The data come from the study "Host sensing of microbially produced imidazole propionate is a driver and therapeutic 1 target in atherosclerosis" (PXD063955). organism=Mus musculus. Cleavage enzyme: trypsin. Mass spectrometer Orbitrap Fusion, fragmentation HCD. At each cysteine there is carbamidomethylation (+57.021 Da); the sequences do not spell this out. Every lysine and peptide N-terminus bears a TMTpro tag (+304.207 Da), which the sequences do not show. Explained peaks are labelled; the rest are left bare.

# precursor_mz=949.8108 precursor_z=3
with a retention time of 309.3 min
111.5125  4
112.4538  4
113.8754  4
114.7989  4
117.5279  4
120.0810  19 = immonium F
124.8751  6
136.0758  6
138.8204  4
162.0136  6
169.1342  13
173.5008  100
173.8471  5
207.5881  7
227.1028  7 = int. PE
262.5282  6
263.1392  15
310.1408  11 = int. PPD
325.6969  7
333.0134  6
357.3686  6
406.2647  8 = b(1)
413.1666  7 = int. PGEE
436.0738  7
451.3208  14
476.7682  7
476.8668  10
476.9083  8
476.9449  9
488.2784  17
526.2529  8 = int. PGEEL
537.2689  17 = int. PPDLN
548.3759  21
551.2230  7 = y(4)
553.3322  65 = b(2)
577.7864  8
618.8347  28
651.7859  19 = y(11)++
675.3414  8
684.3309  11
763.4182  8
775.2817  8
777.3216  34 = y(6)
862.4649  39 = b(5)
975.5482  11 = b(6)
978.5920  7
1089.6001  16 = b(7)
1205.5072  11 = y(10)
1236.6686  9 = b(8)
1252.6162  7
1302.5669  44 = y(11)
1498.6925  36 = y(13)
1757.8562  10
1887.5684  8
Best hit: TFPPDLNFLPVPGEELPEECSR [0.99]
Calculated mass: 2846.4121 Da; Mass error: -0.5 ppm; Matched intensity: 48%; Cleavages seen: 11 of 21; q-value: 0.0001; From protein: Clustered mitochondria protein homolog (Cluh, Q5SW19); Protein positions: 569-590; Measured neutral mass: 2846.411 Da; Order taken from the database: P3-D5, P10-V11, G13-L16, P17-E18, E19-R22